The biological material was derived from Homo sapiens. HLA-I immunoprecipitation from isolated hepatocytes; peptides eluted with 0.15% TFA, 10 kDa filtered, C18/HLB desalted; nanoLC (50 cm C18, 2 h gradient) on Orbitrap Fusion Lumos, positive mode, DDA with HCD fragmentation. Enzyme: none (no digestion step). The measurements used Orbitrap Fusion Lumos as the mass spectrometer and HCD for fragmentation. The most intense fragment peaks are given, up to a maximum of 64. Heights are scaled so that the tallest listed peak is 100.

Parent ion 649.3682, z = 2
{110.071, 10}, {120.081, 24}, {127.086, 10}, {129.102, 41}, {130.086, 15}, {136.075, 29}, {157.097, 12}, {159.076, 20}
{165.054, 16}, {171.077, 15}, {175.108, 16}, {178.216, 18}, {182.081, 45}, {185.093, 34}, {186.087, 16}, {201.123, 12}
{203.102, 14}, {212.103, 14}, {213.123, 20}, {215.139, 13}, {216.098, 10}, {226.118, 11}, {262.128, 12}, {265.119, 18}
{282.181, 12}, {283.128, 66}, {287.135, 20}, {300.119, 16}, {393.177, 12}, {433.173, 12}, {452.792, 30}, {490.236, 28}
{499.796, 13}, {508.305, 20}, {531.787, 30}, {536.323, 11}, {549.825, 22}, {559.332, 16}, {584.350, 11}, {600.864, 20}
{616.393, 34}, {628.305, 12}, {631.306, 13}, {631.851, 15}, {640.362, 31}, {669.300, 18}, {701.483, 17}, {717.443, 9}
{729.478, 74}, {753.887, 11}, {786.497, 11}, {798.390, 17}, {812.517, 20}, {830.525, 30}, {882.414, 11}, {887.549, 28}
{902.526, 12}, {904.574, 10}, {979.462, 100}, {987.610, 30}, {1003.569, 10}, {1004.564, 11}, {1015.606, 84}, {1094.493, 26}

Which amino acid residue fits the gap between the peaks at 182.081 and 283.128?
That is a gap of 101.047, so it matches threonine (T) (residue mass 101.048).

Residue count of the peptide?
A total of 11 residues.

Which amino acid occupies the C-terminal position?
Tyrosine, i.e. Y.

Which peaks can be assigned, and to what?
1015.606: b9
729.478: b6
283.128: y2
182.081: y1
616.393: b5
640.362: parent-H2O^2+
987.610: a9
830.525: b7
136.075: Y immonium
887.549: b8
120.081: F immonium
549.825: b10-H2O^2+
508.305: b9^2+
287.135: int. TGQ
812.517: b7-H2O
265.119: y2-H2O
701.483: a6
499.796: b9-NH3^2+
393.177: y3-H2O

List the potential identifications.
  KRAFIITGQTY (confidence 0.99)

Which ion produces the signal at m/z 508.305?
m/z 508.305 = b9^2+; the first 9 residues (KRAFIITGQ), charge 2+.

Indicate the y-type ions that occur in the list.
y1 and y2.

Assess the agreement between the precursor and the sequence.
With a calculated m/z of 649.3668, the error comes to +2.2 ppm.